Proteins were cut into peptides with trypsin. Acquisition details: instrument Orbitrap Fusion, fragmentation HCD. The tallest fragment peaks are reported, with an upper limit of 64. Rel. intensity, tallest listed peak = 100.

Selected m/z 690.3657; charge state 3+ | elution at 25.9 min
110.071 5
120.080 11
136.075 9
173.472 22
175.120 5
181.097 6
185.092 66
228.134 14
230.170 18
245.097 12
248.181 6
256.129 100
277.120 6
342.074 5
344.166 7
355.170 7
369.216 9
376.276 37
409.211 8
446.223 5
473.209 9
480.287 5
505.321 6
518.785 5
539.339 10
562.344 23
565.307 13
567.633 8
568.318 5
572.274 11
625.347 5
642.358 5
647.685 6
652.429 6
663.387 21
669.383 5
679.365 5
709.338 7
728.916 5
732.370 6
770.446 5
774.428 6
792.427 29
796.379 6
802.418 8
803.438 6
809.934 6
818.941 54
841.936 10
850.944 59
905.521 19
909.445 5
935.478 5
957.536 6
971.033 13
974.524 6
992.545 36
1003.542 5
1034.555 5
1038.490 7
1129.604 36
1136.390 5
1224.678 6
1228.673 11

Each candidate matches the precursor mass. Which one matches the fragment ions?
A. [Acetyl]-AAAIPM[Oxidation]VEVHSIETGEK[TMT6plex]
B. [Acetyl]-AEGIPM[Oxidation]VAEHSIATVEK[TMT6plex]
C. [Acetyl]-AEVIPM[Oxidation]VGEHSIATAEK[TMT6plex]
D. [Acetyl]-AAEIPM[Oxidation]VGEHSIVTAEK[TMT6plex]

Choose A, [Acetyl]-AAAIPM[Oxidation]VEVHSIETGEK[TMT6plex].

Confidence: 99%
Labelled peaks: imm(H) = 110.071, b2 = 185.092, a3 = 228.134, tag ion = 230.170, int(PM[Oxidation]) = 245.097, b3 = 256.129, int(PM[Oxidation]V) = 344.166, b4 = 369.216, y1 = 376.276, int(PM[Oxidation]VE) = 473.209, y2 = 505.321, y3 = 562.344, y8^2 = 565.307, int(PM[Oxidation]VEV) = 572.274, y4 = 663.387, y10^2 = 679.365, int(PM[Oxidation]VEVH) = 709.338, y5-H2O = 774.428, y5 = 792.427, y12^2 = 802.418, y13-CH4SO^2 = 818.941, y13-H2O^2 = 841.936, y13^2 = 850.944, y6 = 905.521, y7-H2O = 974.524, y7 = 992.545, y8 = 1129.604, y9 = 1228.673